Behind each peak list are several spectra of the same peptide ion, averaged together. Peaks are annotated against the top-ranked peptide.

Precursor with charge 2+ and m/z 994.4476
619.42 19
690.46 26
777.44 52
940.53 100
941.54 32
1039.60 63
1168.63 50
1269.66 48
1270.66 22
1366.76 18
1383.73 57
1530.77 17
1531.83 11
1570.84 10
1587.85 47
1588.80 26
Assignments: 619.42 y5; 690.46 y6; 777.44 y7; 940.53 y8; 941.54 y8 13C; 1039.60 y9; 1168.63 y10; 1269.66 y11; 1270.66 y11 13C; 1366.76 y12-NH3; 1383.73 y12; 1530.77 y13; 1531.83 y13 13C; 1570.84 y14-NH3; 1587.85 y14; 1588.80 y14 13C
Hits:
* GDDIGFNTEVYSASEIDR: 99%
Modifications: none
Molecular formula: C84H126N22O34
Share of listed intensity explained: 100%

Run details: The sample was taken from Zea mays. Tandem mass spectra were obtained by HCD. Fragment tolerance: 0.5 m/z.